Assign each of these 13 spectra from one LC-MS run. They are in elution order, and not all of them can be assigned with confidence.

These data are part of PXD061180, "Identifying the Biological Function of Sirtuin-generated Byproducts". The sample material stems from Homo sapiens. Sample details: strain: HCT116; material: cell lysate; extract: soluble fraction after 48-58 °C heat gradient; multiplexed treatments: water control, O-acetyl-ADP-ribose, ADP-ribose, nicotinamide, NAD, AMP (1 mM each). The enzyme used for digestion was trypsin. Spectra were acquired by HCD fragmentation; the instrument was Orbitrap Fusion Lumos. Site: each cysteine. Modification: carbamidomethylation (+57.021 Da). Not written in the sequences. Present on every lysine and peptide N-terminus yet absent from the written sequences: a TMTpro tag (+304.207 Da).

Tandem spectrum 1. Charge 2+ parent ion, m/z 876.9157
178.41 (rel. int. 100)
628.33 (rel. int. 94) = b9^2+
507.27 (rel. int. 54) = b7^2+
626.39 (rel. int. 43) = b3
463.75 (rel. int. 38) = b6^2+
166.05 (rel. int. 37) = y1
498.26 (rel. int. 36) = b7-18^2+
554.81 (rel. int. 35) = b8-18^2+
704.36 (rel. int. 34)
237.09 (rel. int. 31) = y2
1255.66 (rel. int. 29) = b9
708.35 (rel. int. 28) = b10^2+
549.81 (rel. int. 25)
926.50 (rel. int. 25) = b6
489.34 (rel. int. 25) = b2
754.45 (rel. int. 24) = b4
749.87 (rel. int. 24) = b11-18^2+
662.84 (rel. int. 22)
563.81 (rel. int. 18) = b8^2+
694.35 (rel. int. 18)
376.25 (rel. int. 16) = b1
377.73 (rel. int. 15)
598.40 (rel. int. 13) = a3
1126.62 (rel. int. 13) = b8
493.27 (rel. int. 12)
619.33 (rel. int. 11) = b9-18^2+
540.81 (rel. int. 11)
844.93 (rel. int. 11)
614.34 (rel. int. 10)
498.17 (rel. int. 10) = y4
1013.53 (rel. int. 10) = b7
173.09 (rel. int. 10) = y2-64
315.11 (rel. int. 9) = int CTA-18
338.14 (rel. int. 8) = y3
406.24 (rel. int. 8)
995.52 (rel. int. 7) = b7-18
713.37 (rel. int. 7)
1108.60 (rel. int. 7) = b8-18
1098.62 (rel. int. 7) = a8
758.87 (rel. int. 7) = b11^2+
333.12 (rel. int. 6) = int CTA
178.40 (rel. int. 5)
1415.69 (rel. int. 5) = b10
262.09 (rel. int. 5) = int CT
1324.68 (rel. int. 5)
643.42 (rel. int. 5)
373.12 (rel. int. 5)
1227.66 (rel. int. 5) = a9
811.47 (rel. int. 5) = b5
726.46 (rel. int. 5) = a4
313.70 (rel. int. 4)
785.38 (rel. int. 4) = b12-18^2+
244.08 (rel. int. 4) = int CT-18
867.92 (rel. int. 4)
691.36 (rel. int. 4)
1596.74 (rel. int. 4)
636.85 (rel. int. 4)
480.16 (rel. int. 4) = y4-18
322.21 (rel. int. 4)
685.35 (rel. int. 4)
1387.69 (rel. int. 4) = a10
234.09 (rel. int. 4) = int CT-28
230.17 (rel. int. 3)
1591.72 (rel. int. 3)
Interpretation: ALHQGDSLECTAM[Oxidation]
Confidence in the match: 0.99

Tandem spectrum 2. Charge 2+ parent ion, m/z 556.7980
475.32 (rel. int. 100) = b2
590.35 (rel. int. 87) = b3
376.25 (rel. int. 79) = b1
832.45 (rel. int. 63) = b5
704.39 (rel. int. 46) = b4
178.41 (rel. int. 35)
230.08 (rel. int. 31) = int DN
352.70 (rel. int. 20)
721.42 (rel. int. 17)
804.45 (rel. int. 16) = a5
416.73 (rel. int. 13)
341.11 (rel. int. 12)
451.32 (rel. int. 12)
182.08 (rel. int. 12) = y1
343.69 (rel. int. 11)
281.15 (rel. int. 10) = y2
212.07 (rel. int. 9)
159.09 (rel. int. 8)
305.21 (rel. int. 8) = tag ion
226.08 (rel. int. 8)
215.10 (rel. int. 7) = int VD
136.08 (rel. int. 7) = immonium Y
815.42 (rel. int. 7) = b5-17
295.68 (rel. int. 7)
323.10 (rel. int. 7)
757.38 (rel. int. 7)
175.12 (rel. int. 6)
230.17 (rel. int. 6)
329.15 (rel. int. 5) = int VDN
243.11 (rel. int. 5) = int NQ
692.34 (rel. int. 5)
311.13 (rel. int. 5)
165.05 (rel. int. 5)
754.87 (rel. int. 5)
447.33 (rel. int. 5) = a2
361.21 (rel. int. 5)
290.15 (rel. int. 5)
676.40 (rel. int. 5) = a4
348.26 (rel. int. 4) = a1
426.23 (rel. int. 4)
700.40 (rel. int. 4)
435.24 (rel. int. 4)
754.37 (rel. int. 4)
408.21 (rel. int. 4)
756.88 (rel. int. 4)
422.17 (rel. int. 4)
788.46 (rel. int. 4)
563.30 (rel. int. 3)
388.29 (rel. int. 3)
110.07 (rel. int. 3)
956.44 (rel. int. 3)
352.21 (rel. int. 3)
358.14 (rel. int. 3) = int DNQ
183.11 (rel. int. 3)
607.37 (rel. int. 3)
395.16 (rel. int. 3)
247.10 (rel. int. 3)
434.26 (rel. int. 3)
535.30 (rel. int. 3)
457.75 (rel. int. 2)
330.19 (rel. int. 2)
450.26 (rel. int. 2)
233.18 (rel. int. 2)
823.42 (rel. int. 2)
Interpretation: AVDNQVY
Confidence in the match: 0.99

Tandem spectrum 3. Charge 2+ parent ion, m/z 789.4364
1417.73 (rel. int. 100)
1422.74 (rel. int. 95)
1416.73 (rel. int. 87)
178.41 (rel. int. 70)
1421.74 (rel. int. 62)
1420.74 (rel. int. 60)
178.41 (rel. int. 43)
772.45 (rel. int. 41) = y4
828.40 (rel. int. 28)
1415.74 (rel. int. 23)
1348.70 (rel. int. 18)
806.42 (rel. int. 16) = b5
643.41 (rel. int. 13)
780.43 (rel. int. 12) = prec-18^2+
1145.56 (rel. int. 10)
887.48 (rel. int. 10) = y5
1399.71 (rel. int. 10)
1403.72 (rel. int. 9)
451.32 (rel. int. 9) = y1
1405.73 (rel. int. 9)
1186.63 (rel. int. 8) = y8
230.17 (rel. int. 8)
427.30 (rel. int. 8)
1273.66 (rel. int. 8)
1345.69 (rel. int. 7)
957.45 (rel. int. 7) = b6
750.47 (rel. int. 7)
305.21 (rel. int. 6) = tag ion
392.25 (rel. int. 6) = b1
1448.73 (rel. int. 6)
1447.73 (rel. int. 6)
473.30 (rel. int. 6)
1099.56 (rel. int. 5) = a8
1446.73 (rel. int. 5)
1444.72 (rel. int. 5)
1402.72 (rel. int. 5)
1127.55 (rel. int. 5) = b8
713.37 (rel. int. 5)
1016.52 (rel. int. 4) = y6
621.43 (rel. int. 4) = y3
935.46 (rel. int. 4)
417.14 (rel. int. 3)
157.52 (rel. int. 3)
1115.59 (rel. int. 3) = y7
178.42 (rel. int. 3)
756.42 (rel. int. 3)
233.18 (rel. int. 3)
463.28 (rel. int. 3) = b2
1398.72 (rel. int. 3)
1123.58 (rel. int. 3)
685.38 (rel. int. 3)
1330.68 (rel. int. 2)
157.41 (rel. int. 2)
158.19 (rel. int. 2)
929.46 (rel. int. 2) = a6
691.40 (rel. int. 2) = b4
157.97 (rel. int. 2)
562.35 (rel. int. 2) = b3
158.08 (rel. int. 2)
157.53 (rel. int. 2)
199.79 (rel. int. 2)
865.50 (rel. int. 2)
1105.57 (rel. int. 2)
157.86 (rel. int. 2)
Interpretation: SAVEDEGLK + a sodium ion in place of a proton (+21.982 Da) (site open)
Confidence in the match: 0.40

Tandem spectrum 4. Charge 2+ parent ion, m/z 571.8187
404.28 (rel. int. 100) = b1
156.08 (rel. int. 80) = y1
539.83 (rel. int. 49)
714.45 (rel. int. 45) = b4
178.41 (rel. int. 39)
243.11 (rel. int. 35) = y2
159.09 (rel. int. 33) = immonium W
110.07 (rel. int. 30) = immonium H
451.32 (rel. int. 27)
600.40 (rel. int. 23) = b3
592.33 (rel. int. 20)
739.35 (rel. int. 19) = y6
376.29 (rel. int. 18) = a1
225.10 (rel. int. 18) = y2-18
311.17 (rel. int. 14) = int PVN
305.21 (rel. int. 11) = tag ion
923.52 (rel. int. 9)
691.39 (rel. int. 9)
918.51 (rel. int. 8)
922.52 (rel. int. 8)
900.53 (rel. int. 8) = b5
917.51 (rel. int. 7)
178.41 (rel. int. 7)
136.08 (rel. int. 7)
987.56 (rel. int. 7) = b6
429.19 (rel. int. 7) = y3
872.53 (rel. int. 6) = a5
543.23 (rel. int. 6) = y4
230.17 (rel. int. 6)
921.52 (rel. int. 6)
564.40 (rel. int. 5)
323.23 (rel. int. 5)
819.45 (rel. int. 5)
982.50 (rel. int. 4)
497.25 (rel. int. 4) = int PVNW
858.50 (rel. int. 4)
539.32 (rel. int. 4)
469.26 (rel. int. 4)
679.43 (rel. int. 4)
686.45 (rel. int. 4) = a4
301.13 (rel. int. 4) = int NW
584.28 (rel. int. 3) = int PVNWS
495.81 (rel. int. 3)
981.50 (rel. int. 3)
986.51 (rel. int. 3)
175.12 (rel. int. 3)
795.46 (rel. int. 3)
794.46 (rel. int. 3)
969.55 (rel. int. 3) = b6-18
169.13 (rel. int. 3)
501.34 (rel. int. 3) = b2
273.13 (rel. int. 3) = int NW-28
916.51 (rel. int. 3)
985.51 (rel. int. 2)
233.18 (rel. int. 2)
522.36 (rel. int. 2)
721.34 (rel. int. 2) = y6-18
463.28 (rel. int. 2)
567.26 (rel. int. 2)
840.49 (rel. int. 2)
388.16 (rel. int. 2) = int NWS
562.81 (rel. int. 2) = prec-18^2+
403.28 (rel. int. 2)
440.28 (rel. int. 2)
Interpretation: VPVNWSH
Confidence in the match: 0.99

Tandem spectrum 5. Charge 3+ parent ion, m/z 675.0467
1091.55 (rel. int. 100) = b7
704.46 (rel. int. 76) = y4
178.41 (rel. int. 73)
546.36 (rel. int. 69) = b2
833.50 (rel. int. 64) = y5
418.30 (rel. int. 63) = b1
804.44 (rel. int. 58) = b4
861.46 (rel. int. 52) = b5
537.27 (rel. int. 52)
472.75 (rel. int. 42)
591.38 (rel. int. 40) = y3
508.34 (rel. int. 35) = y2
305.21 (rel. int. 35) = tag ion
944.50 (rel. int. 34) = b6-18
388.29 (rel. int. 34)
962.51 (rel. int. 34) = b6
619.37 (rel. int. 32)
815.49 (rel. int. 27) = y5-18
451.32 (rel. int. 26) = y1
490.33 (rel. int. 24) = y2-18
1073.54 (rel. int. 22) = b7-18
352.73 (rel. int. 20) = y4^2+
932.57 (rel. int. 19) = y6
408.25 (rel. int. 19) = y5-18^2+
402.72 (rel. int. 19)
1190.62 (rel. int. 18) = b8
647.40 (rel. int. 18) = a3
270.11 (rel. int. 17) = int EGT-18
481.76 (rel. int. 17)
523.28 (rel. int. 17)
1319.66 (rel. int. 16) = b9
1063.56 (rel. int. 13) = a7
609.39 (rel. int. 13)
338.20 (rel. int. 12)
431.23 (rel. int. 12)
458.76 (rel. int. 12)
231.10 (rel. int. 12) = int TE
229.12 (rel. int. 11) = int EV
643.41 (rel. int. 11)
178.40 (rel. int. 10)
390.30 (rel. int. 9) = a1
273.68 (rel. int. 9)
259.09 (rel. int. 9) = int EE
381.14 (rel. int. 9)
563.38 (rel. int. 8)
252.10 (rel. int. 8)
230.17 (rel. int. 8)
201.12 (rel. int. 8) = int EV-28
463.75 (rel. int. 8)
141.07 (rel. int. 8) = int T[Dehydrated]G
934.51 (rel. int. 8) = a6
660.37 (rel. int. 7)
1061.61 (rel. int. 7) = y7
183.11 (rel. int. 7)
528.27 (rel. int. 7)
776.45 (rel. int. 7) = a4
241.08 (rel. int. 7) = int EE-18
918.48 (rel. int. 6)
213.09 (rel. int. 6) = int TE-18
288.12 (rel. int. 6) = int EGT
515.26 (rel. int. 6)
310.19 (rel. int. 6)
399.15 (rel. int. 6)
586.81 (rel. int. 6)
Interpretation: IQEEGTEVELT[Dehydrated]GK
Confidence in the match: 0.90

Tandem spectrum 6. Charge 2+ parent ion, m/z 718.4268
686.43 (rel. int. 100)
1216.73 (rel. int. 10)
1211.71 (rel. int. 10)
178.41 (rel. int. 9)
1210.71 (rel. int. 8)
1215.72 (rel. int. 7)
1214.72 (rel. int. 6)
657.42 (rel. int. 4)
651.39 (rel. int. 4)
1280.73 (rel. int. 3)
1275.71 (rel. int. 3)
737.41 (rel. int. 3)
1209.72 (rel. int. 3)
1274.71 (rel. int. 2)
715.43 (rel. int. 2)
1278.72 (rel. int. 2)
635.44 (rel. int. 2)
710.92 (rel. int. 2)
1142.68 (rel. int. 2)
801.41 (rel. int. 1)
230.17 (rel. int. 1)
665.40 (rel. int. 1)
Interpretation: none found

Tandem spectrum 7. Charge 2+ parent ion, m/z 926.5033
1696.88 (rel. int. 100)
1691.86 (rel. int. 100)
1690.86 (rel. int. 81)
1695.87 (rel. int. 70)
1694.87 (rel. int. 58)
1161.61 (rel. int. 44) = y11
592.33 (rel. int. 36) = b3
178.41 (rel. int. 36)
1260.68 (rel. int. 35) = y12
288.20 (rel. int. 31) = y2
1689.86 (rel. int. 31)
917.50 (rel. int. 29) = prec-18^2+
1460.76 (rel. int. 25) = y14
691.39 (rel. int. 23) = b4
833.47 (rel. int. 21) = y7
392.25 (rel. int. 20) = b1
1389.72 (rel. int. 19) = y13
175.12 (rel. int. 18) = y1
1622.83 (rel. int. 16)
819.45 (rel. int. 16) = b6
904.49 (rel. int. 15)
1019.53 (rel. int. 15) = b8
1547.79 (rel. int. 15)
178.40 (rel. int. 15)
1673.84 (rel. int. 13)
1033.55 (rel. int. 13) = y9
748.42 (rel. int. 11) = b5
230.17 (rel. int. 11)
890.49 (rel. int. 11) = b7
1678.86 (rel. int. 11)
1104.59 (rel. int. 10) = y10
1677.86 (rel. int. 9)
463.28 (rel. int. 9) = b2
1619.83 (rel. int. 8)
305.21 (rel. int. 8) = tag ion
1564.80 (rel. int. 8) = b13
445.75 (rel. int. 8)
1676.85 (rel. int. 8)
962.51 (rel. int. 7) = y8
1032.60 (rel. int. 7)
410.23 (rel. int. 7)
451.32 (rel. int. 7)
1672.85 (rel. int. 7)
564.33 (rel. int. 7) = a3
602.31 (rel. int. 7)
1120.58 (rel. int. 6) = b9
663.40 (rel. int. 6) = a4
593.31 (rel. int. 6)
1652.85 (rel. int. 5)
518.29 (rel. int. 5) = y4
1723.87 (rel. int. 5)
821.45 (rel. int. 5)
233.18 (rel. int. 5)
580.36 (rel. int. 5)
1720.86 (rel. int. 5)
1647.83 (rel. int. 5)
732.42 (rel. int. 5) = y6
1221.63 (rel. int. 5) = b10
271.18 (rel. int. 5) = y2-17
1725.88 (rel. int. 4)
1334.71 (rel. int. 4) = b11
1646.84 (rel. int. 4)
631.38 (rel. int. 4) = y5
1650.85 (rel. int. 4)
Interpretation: SAEVGAAETTLTELR
Confidence in the match: 0.99

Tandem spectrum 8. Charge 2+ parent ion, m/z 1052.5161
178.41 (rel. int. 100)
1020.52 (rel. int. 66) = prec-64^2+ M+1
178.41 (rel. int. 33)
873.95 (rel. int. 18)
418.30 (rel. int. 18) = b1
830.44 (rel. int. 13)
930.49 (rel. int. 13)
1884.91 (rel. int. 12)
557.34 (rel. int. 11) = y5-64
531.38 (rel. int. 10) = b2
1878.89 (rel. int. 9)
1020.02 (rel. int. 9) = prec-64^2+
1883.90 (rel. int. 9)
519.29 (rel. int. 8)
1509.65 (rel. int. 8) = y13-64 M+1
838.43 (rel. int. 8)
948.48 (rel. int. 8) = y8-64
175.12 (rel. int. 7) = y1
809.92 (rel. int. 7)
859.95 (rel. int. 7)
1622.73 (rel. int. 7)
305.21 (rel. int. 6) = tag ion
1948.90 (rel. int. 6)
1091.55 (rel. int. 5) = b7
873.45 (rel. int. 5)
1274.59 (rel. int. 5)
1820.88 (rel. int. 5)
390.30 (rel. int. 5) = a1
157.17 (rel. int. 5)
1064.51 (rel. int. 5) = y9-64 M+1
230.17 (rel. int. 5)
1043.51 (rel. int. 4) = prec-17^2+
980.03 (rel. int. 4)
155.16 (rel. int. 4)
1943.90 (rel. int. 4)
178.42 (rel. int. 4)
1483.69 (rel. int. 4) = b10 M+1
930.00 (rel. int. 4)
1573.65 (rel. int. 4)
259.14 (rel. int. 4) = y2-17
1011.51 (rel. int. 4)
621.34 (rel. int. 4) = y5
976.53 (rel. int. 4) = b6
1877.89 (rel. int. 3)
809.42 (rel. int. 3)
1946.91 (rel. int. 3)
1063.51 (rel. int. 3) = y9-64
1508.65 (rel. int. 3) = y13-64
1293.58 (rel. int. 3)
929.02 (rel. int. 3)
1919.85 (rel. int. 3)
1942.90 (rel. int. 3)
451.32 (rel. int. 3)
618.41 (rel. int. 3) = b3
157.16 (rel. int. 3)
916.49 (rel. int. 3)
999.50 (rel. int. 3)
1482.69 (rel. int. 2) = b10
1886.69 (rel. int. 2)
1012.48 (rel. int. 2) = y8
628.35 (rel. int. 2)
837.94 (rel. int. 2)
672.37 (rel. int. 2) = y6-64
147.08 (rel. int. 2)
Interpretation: LISENDDFEDM[Oxidation]VVTR picked at isotope +1
Confidence in the match: 0.80

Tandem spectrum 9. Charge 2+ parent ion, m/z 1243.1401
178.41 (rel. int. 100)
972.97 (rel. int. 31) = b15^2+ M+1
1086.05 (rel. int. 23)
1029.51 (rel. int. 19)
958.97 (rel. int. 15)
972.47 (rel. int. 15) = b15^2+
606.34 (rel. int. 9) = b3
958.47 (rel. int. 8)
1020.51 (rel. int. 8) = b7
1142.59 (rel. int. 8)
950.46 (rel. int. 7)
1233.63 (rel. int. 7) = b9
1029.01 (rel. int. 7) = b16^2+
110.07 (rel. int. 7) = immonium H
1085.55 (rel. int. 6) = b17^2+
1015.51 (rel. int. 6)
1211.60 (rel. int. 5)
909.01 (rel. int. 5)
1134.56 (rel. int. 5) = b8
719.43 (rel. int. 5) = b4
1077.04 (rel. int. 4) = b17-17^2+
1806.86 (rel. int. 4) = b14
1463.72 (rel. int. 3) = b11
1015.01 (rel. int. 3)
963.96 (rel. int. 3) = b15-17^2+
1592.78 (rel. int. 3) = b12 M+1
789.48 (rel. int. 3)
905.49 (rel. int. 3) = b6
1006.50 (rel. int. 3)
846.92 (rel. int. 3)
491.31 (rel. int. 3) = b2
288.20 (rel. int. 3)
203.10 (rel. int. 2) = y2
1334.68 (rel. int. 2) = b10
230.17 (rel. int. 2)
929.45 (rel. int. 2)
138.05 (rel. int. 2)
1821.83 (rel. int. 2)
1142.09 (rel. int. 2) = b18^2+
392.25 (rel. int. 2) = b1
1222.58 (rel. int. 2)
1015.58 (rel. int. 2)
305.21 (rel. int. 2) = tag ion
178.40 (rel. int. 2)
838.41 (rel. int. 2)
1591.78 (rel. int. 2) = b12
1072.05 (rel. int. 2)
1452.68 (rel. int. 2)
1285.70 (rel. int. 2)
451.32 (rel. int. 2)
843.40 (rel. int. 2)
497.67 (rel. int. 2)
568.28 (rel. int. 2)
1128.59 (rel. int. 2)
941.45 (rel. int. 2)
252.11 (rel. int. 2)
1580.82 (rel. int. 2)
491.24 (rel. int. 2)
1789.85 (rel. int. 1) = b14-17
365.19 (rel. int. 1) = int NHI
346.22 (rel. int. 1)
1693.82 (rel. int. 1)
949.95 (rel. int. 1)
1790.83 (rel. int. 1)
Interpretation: SVDLGEDNVTEQTNHIIIPS
Confidence in the match: 0.99

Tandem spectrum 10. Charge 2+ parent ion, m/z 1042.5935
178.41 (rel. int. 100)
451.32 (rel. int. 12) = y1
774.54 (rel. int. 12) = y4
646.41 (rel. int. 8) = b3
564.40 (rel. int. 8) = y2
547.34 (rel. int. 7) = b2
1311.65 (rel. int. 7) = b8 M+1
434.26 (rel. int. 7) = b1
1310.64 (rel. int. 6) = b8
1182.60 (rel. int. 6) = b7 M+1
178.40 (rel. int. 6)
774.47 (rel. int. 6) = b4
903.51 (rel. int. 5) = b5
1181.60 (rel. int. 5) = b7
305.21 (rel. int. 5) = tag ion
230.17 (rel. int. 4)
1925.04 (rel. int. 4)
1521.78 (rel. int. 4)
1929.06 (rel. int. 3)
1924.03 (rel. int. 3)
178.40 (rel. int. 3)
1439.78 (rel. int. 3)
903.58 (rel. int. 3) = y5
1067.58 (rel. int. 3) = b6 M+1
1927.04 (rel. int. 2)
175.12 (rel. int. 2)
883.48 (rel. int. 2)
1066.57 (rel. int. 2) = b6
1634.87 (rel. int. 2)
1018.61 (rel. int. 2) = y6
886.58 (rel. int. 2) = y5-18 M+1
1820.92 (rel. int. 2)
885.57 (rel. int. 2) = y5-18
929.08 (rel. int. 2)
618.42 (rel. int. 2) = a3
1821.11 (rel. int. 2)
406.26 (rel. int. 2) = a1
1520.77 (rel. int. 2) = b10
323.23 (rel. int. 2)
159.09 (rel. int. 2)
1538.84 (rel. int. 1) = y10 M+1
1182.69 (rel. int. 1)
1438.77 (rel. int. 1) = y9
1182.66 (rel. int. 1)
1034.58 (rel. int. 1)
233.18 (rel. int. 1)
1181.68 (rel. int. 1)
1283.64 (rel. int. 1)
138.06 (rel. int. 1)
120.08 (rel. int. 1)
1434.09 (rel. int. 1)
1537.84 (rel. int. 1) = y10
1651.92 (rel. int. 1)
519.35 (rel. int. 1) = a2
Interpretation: ELVQEYDEPILK
Confidence in the match: 0.99

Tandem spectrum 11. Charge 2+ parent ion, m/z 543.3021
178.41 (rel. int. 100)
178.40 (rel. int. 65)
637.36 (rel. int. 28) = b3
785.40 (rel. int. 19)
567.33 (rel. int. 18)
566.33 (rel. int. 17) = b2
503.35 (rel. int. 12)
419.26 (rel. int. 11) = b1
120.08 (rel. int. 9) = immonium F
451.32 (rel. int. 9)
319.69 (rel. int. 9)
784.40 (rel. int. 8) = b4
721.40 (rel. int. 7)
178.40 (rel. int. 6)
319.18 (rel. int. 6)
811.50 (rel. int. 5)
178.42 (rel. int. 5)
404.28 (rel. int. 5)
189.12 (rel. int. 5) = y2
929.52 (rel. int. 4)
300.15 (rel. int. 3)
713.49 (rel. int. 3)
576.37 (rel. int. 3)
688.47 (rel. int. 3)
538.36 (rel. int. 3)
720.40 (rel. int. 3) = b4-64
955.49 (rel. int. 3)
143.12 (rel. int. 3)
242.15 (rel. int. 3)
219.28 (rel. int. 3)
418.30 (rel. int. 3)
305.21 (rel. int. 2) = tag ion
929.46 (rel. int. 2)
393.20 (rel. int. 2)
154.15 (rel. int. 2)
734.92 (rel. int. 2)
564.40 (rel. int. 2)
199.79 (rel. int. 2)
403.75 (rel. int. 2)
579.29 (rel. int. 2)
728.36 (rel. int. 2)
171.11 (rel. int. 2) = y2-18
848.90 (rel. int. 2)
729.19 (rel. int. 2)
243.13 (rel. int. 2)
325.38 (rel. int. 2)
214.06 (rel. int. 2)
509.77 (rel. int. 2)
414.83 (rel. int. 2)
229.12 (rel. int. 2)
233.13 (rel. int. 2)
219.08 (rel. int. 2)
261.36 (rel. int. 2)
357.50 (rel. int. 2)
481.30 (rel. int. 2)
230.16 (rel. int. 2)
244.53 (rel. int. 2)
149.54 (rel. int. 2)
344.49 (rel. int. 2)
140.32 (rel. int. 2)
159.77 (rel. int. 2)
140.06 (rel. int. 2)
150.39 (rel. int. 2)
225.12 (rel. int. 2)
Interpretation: NFAM[Oxidation]IGL
Confidence in the match: 0.90
Not ruled out: NFAM[Oxidation]LGL (prob. 0.10)

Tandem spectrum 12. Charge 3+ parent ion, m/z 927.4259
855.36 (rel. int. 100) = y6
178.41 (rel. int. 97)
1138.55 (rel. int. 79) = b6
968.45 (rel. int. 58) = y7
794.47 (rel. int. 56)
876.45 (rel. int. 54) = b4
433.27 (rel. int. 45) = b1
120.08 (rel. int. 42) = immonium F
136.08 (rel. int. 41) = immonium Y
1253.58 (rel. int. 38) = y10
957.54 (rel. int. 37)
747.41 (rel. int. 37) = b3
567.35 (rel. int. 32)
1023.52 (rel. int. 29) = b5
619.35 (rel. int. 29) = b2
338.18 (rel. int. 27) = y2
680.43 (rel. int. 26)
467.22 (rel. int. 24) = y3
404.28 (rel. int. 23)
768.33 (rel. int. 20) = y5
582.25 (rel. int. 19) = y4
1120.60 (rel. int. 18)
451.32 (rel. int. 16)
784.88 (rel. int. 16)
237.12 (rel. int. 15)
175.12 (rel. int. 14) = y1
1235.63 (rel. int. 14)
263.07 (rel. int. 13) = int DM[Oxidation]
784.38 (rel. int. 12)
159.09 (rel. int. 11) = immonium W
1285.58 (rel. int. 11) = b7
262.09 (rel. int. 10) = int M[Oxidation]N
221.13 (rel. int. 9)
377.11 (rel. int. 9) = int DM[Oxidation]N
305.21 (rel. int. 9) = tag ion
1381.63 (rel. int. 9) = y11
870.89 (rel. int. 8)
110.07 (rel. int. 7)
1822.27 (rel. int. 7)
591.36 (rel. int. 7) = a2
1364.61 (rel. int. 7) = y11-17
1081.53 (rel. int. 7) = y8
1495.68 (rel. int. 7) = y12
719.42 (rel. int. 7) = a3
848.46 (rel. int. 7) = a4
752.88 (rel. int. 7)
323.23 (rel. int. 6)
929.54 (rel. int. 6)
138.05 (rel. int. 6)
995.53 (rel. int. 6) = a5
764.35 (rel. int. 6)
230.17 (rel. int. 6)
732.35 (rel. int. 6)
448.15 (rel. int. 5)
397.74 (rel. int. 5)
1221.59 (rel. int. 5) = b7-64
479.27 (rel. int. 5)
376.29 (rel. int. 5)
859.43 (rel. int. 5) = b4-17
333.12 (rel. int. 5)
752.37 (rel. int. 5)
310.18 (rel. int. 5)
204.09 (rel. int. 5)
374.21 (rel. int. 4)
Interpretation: QWQEFDM[Oxidation]NQDGLISWDEYR
Confidence in the match: 0.99

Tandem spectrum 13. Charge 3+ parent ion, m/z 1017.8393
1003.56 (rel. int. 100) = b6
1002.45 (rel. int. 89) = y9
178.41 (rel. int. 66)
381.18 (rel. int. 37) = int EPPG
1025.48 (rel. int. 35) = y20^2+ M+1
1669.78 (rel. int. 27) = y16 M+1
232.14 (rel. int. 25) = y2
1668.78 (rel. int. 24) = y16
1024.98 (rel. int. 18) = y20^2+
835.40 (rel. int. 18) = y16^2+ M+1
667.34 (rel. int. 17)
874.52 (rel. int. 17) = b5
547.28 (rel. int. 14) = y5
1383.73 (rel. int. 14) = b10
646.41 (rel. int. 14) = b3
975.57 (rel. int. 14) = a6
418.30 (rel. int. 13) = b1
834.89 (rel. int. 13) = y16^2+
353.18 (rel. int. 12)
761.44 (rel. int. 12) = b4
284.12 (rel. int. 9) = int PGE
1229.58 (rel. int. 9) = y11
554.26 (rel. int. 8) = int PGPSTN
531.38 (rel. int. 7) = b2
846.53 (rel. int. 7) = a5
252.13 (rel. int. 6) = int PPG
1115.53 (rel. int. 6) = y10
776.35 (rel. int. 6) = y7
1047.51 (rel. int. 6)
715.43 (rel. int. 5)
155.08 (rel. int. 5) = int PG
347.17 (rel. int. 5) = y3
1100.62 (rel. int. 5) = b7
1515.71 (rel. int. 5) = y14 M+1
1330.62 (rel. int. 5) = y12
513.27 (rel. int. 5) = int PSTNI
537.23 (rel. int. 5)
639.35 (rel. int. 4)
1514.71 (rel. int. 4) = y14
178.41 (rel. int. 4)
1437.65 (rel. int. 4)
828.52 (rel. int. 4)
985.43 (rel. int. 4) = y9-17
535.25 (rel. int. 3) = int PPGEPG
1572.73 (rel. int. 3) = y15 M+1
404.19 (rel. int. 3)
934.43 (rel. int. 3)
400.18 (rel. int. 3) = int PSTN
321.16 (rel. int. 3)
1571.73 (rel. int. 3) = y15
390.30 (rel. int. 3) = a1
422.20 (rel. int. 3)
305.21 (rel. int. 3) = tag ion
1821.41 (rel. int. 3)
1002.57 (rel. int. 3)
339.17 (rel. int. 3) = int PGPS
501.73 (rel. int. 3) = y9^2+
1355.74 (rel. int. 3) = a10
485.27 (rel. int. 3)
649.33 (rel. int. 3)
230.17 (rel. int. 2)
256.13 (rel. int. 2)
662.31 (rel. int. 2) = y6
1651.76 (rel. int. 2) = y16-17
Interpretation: LLDS[Formyl]LEPPGEPGPSTNIPENDTVDGR
Confidence in the match: 0.80